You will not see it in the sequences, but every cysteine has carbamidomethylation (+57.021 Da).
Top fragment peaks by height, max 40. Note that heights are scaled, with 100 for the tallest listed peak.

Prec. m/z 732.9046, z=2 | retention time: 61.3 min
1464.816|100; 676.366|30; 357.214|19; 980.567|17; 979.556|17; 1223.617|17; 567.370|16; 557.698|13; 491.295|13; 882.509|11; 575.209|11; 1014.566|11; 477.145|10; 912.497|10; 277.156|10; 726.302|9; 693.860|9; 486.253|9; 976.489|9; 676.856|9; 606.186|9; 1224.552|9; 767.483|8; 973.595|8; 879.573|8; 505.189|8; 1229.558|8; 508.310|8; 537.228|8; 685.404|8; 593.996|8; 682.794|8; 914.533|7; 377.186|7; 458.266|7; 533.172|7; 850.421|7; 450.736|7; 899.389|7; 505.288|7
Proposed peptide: LKDEPVFLAFASK (fairly high, 90%)
Modifications: none
Explained intensity: 24%
Bond coverage: 5 of 12
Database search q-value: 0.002
From protein: Eukaryotic translation initiation factor 3 subunit C (CHLRE_04g217550v5, A0A2K3DTD5)
Protein positions: 390-402
Protein's organism: Chlamydomonas reinhardtii
Measured neutral mass: 1463.795 Da
Residues whose order the peaks leave open: V6-K13
Peak assignments:
b3 357.214
b4 486.253
y12²⁺ 676.366
y8 882.509
y9 979.556
y9 M+1 980.567
y11 1223.617

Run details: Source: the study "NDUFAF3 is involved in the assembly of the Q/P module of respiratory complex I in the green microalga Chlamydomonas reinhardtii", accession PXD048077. The sample is from Chlamydomonas reinhardtii. The study asks how mitochondrial complex I, including the ferredoxin bridge and carbonic anhydrase domain, is assembled in Chlamydomonas reinhardtii, focusing on the assembly factor NDUFAF3. Mitochondria from a strain with C-terminally 3xFLAG-tagged NDUFAF3 were used for anti-FLAG immunoprecipitations, compared with wild-type mitochondria. Protein G immunoprecipitations with or without TYKY antibodies were also run, and interacting proteins were identified by mass spectrometry. Digestion enzyme: trypsin. Spectra were acquired on Q Exactive.